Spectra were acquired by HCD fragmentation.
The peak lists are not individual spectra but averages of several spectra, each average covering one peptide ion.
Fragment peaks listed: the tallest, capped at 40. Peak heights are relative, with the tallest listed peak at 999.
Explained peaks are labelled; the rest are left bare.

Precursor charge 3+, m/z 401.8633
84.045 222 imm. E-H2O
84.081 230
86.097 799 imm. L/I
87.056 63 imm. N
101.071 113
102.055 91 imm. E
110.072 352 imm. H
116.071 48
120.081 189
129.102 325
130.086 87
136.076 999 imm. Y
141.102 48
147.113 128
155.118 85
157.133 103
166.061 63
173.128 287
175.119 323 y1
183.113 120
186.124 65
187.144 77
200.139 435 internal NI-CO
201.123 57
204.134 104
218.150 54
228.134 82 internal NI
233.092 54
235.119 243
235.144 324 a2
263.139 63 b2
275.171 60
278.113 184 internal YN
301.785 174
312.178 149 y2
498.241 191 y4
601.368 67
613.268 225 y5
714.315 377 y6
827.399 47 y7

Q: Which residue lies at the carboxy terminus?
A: Arginine, i.e. R.

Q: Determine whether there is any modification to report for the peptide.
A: Yes, record deamidation on N6.

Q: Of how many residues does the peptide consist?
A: Residue count: 10.

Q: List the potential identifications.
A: {"VYNITN(deam)GEHR": 0.99}

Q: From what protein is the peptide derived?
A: Uncharacterized protein YbjS (ybjS, P75821), residues 231 to 240.